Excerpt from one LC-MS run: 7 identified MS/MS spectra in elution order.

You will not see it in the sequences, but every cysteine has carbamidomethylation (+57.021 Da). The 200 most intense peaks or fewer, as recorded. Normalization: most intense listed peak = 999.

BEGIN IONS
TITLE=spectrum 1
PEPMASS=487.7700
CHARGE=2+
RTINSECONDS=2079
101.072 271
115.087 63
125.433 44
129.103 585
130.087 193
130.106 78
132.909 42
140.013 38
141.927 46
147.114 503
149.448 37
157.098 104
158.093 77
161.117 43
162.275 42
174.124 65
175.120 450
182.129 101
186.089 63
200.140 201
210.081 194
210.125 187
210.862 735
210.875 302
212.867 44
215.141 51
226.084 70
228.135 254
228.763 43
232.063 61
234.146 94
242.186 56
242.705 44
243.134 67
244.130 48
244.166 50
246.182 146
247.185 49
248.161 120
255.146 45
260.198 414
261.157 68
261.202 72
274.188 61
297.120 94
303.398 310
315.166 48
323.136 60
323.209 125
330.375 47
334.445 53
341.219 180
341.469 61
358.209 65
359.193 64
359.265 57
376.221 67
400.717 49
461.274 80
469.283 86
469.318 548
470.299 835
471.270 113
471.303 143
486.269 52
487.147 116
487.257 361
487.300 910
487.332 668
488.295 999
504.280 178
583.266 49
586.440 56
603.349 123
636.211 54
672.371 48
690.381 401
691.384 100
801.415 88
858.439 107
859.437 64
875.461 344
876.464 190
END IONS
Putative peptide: VGQSVQQTK (near certain, 99%)
Assignments:
101.072,immonium Q
129.103,a2
130.087,y1-17
130.106,a2 13C
147.114,y1
157.098,b2
244.130,y4-17^2
248.161,y2
315.166,internal QSV
358.209,y3-18
359.193,y3-17
376.221,y3
400.717,y7-18^2
486.269,y4-18
504.280,y4
603.349,y5
672.371,y6-18
690.381,y6
691.384,y6 13C
801.415,y7-17
858.439,y8-17
859.437,y8-17 13C
875.461,y8
876.464,y8 13C

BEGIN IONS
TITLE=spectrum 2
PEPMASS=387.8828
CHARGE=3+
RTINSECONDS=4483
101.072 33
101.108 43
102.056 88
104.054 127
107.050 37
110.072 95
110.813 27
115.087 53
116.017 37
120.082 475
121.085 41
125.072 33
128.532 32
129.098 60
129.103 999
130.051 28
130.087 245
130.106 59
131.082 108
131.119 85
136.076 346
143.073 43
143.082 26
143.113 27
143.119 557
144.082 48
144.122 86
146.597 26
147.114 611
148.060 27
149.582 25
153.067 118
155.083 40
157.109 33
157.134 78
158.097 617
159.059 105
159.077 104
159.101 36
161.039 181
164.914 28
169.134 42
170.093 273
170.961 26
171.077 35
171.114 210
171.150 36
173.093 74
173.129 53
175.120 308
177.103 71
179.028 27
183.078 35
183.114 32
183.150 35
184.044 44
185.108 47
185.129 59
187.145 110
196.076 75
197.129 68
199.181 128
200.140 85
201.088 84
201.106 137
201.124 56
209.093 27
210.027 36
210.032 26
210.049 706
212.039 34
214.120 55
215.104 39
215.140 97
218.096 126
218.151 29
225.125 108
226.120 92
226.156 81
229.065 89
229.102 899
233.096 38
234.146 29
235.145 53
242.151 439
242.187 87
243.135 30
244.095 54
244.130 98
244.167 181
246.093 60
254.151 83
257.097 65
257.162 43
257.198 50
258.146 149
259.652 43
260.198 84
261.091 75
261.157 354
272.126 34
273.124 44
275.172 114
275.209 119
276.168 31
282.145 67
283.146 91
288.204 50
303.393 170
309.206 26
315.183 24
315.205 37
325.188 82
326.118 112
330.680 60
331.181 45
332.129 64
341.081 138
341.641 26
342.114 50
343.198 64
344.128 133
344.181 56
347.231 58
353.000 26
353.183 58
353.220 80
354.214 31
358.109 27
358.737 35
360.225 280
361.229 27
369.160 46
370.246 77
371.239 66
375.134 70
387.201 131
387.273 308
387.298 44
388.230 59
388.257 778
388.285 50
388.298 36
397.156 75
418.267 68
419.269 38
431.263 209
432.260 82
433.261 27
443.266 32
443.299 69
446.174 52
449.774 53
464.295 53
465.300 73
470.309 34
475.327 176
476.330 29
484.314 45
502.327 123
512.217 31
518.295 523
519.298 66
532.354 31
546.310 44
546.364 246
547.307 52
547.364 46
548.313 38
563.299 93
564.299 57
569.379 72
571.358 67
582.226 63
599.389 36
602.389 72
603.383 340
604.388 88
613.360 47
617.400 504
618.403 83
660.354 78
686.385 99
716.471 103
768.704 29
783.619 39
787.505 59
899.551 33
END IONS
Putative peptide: NMEAVAASLKK (near certain, 99%)
Assignments:
101.108,immonium K
102.056,immonium E
104.054,immonium M
129.103,y1-18
130.087,y1-17
130.106,y1-18 13C
147.114,y1
218.096,a2
229.065,b2-17
246.093,b2
257.198,y2-18
275.209,y2
309.206,y6^2
358.109,b3-17
358.737,y7^2
375.134,b3
446.174,b4
449.774,y9-18^2
475.327,y4
476.330,y4 13C
546.364,y5
547.364,y5 13C
599.389,y6-18
617.400,y6
618.403,y6 13C
716.471,y7
787.505,y8

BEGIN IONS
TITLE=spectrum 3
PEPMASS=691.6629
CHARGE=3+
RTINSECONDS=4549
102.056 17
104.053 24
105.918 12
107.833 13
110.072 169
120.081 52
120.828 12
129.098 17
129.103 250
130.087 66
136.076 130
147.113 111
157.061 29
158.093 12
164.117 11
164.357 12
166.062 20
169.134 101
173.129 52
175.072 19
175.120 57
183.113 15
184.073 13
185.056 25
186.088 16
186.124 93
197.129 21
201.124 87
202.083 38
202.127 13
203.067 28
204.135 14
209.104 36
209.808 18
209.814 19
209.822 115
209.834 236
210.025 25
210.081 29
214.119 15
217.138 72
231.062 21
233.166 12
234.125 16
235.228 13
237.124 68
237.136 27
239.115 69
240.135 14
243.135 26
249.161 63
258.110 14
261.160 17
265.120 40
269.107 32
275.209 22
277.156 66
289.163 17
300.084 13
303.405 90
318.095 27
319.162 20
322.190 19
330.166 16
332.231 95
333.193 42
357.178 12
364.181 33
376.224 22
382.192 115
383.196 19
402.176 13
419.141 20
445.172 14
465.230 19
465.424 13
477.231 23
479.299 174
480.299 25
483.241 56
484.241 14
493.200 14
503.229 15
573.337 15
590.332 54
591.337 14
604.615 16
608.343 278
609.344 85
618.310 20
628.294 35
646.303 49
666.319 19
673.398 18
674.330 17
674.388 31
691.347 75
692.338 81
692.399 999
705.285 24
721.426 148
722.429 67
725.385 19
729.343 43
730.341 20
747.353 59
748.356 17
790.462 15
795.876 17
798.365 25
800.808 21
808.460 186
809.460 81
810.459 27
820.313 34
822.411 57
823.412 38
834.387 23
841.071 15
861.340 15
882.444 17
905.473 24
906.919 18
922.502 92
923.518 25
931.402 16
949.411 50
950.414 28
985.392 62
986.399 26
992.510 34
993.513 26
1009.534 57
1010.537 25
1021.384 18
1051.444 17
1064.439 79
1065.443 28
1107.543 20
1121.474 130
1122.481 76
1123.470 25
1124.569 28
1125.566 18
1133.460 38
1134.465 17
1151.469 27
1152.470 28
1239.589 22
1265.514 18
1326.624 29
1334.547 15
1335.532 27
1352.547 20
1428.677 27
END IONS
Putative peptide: LMHTYTSDDSNSIEFGKK (near certain, 99%)
Protein match: Delta-1-pyrroline-5-carboxylate synthase (P5CS, Q9VNW6)
Assignments:
102.056,immonium E
104.053,immonium M
110.072,immonium H
120.081,immonium F
129.103,y1-18
130.087,y1-17
136.076,immonium Y
147.113,y1
173.129,internal SI-28
175.072,internal SD-28
183.113,internal SI-18
184.073,internal SN-18
185.056,internal SD-18
186.124,internal GK
201.124,internal SI
202.083,internal SN
202.127,internal SI 13C
203.067,internal SD
217.138,a2
231.062,internal DD
237.124,internal TY-28
239.115,internal HT
243.135,internal IE
265.120,internal TY
269.107,internal MH
275.209,y2
300.084,internal SDD-18
318.095,internal SDD
330.166,internal SIE
332.231,y3
333.193,internal FGK
364.181,b3-18
382.192,b3
383.196,b3 13C
402.176,internal HTY
419.141,internal TSDD
465.230,b4-18
479.299,y4
480.299,y4 13C
483.241,b4
484.241,b4 13C
503.229,internal HTYT
590.332,y5-18
591.337,y5-18 13C
608.343,y5
609.344,y5 13C
618.310,a5
628.294,b5-18
646.303,b5
721.426,y6
722.429,y6 13C
729.343,b6-18
730.341,b6-18 13C
747.353,b6
748.356,b6 13C
795.876,y14^2
808.460,y7
809.460,y7 13C
810.459,y7 13C2
834.387,b7
905.473,y8-17
922.502,y8
931.402,b8-18
949.411,b8
950.414,b8 13C
992.510,y9-17
993.513,y9-17 13C
1009.534,y9
1010.537,y9 13C
1064.439,b9
1065.443,b9 13C
1107.543,y10-17
1123.470,a10
1124.569,y10
1125.566,y10 13C
1133.460,b10-18
1134.465,b10-18 13C
1151.469,b10
1152.470,b10 13C
1239.589,y11
1265.514,b11
1326.624,y12
1334.547,b12-18
1335.532,b12-17
1352.547,b12

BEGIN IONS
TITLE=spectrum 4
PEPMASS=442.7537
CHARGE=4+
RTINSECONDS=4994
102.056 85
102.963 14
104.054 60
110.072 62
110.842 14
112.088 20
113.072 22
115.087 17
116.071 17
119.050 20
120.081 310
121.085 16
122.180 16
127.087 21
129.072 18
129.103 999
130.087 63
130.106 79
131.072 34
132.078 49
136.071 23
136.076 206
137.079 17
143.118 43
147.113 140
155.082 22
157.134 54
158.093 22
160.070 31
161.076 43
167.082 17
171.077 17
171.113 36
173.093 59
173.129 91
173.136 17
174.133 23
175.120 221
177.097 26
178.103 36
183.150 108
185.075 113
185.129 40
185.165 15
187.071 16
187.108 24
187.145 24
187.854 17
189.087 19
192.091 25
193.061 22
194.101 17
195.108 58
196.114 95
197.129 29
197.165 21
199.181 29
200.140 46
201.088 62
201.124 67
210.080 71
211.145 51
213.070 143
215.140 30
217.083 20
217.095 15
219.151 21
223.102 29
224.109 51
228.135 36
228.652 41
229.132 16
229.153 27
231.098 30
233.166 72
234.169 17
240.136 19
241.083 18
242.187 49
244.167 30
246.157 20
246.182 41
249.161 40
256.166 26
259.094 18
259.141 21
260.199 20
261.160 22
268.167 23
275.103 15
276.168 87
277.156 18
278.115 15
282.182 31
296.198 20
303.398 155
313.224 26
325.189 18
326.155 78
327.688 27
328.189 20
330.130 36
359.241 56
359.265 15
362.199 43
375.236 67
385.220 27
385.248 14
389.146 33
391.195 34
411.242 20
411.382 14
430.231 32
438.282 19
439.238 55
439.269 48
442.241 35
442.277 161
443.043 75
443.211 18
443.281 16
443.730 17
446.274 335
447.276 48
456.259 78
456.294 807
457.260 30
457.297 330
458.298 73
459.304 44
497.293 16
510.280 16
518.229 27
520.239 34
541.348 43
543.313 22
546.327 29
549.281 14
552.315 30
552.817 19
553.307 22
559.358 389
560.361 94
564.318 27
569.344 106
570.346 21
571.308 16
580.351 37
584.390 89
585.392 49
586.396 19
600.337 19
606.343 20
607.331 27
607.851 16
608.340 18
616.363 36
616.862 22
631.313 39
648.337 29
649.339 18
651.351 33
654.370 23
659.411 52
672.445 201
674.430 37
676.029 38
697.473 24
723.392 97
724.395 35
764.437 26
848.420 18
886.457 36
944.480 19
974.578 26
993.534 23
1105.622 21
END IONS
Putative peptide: RVEAILSIYPEGHKR (very likely, 90%)
Protein match: GH08937p (ND-24, Q7JYN2)
Assignments:
102.056,immonium E
110.072,immonium H
112.088,immonium R-17
120.081,b2-17^2
136.076,immonium Y
137.079,immonium Y 13C
158.093,y1-17
175.120,y1
276.168,b5-18^2
362.199,y6^2
385.220,b3
456.259,b4
457.260,b4 13C
497.293,y4
541.348,a5
552.315,b5-17
569.344,b5
570.346,b5 13C
600.337,y10^2
723.392,y6
724.395,y6 13C
886.457,y7

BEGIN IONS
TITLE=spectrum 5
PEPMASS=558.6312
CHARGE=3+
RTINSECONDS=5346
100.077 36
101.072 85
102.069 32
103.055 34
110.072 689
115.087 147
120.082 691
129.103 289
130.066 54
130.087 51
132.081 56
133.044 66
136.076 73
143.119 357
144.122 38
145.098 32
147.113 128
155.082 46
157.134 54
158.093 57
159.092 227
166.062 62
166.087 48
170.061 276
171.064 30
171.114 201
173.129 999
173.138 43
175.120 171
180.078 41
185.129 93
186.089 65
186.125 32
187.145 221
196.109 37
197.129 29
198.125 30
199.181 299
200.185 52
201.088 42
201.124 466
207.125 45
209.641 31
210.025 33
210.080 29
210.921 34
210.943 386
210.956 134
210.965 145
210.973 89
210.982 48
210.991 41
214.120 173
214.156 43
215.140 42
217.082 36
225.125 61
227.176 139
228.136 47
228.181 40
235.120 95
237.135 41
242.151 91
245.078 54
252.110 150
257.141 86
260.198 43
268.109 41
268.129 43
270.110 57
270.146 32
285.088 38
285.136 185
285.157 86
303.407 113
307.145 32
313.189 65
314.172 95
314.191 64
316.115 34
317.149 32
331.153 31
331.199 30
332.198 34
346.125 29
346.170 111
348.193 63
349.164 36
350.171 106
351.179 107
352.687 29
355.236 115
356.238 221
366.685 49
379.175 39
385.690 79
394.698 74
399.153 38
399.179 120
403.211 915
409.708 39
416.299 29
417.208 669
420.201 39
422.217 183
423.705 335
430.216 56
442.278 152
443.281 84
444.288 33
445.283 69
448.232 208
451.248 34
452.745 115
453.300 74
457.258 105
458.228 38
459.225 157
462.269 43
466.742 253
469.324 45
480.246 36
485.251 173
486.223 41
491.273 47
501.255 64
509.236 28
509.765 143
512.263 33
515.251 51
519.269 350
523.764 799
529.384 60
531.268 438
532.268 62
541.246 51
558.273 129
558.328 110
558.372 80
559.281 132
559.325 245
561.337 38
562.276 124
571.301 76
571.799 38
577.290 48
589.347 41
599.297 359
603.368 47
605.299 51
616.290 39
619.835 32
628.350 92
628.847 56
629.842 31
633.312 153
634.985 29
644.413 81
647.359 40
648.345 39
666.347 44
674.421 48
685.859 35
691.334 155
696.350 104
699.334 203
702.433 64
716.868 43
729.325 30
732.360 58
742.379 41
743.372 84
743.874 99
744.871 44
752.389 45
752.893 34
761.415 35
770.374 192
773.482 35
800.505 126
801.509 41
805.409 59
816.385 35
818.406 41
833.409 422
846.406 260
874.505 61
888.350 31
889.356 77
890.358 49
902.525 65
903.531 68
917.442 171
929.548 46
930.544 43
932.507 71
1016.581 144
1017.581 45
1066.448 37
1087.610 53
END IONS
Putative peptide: AVATDEASEGVDLLRK (very likely, 90%)
Protein match: Acyl-coenzyme A oxidase (Dmel\CG4586, Q9W3U0)
Assignments:
129.103,y1-18
130.087,y1-17
143.119,a2
144.122,a2 13C
147.113,y1
171.114,b2
214.156,a3
242.151,b3
416.299,y3
458.228,b5
529.384,y4
644.413,y5
666.347,y12^2
716.868,y13^2
743.874,y14-17^2
752.389,y14^2
752.893,y14^2 13C
800.505,y7
801.509,y7 13C
929.548,y8
930.544,y8 13C
1016.581,y9
1017.581,y9 13C
1087.610,y10

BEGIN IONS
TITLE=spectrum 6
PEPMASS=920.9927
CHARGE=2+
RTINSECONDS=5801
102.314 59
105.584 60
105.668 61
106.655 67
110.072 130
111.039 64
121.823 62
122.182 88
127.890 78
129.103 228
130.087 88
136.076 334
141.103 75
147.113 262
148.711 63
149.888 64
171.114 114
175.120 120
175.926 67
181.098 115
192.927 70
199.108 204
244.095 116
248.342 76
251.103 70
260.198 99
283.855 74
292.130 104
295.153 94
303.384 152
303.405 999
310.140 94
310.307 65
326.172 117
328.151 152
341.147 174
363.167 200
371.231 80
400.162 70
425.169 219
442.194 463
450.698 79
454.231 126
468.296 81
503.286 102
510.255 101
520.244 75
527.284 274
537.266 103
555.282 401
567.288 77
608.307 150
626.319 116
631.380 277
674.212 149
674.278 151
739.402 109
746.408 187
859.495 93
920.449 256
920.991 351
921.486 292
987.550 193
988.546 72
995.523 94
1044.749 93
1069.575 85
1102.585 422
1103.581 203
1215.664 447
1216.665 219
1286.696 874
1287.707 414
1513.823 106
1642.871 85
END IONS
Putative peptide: TPENIAIDQLDKDQIK (near certain, 99%)
Protein match: Mitochondrial import inner membrane translocase subunit Tim9 (Tim9a, Q9VYD7)
Assignments:
129.103,y1-18
130.087,y1-17
147.113,y1
171.114,a2
181.098,b2-18
199.108,b2
244.095,internal EN
260.198,y2
310.140,b3-18
328.151,b3
341.147,internal PEN
371.231,y3-17
425.169,b4-17
442.194,b4
454.231,internal PENI
503.286,y4
527.284,a5
537.266,b5-18
555.282,b5
608.307,b6-18
626.319,b6
631.380,y5
739.402,b7
746.408,y6
859.495,y7
920.991,precursor^2
921.486,precursor^2 13C
987.550,y8
988.546,y8 13C
1102.585,y9
1103.581,y9 13C
1215.664,y10
1216.665,y10 13C
1286.696,y11
1287.707,y11 13C
1513.823,y13
1642.871,y14

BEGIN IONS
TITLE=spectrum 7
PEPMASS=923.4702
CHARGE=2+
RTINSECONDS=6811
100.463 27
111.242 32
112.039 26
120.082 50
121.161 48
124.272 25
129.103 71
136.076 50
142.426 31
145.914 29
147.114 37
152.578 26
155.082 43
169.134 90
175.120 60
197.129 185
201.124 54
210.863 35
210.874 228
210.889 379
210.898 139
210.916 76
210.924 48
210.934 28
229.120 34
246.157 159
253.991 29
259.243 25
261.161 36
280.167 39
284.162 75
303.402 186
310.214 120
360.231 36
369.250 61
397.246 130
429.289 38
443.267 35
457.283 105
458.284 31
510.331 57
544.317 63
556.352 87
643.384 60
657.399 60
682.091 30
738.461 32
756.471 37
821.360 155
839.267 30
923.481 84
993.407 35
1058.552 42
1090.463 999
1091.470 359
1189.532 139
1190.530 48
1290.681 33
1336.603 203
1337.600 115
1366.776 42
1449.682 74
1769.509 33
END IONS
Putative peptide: LSPVIFVPGDGGSQMDAR (near certain, 99%)
Assignments:
120.082,immonium F
155.082,internal PG
169.134,internal PV-28
175.120,y1
197.129,internal PV
201.124,b2
246.157,y2
261.161,internal IF
280.167,b3-18
284.162,internal SPV
310.214,internal PVI
360.231,internal VIF
369.250,a4
397.246,b4
457.283,internal PVIF
458.284,internal PVIF 13C
510.331,b5
556.352,internal PVIFV
657.399,b6
738.461,b7-18
756.471,b7
821.360,y8
993.407,y10
1090.463,y11
1091.470,y11 13C
1189.532,y12
1190.530,y12 13C
1336.603,y13
1337.600,y13 13C
1449.682,y14

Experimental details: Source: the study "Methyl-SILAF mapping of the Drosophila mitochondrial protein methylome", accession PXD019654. Source organism: Drosophila melanogaster. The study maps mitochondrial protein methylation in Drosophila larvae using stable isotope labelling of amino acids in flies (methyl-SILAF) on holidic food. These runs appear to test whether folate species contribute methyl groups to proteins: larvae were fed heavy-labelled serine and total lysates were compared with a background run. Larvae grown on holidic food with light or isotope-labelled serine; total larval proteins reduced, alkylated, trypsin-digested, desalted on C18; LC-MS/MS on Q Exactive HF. For digestion, trypsin was used. Method used for fragmentation: HCD.